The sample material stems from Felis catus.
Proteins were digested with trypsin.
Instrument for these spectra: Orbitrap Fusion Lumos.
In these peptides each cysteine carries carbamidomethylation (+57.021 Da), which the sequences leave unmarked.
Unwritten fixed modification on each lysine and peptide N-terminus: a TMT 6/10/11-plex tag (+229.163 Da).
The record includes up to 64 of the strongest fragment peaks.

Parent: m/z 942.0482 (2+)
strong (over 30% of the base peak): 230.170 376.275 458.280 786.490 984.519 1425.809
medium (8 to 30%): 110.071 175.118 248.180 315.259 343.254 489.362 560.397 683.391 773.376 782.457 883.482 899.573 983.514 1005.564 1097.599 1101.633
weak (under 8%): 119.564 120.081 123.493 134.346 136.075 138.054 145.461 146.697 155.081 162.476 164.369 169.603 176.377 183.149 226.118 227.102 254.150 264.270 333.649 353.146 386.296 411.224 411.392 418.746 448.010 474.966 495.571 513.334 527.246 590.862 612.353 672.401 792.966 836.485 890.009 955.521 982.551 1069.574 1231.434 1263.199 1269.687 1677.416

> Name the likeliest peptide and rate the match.
LDPGAVSDIPEAIK
Assignment confidence: almost certain

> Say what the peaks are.
376.275 y1, 489.362 y2, 560.397 y3, 786.490 y5, 899.573 y6, 1101.633 y8, 1425.809 y12, 343.254 b1, 458.280 b2, 612.353 b4, 683.391 b5, 782.457 b6, 984.519 b8, 1097.599 b9, 315.259 a1, 155.081 internal-PG, 226.118 internal-PGA, 227.102 internal-PE, 411.224 internal-IPEA, 527.246 internal-PGAVSD, 230.170 intact tag

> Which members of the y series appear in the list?
y1, y2, y3, y5, y6, y8 and y12.

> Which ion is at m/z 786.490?
Ion: y5. m/z: 786.490. Corresponds to the last 5 residues (PEAIK), charge 1+.

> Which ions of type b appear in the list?
b1, b2, b4, b5, b6, b8 and b9.